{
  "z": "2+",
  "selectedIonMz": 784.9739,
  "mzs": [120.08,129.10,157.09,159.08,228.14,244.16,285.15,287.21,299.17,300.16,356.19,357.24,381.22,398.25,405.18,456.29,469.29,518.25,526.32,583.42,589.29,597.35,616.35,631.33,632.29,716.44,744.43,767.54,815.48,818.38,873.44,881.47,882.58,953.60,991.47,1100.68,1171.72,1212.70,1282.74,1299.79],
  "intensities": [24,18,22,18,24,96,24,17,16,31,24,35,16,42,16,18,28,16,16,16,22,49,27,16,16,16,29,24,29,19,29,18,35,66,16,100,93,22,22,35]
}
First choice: LGVQAFADALLIIPK [high]
Elemental formula: C75H125N17O19
Calculated monoisotopic mass: 1567.9338 Da
Precursor mass error: -0.3 ppm
Intensity explained: 59%
Backbone bonds with an ion: 10 of 14
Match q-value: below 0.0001
Observed mass: 1567.933 Da
Fragment annotation:
ion	m/z
F immonium	120.08
y1-H2O	129.10
int(VQ)	228.14
y2	244.16
int(DAL)	300.16
y3	357.24
b4-NH3	381.22
y5	583.42
b6	616.35
y7	767.54
b9	873.44
y8	882.58
y9	953.60
y10	1100.68
y11	1171.72
b12	1212.70
y12-NH3	1282.74
y12	1299.79

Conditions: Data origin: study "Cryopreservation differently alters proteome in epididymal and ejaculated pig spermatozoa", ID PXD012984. Derived from Sus scrofa domesticus. The study compares the proteome of fresh and frozen-thawed boar spermatozoa taken from the cauda epididymis and from the ejaculate of the same boars, which differ in how well they survive freezing. Four sperm sources (fresh and frozen-thawed, epididymal and ejaculated) were quantified by SWATH with three technical replicates each. Sperm pellets extracted in urea/thiourea/CHAPS buffer, cleaned by 1D SDS-PAGE, in-gel trypsin digestion; nanoLC C18 180 min gradient on TripleTOF 5600, data-dependent acquisition for the spectral library and SWATH for quantification. Recorded for this sample: material: spermatozoa. The proteins were cleaved with trypsin. Data acquired on TripleTOF 5600.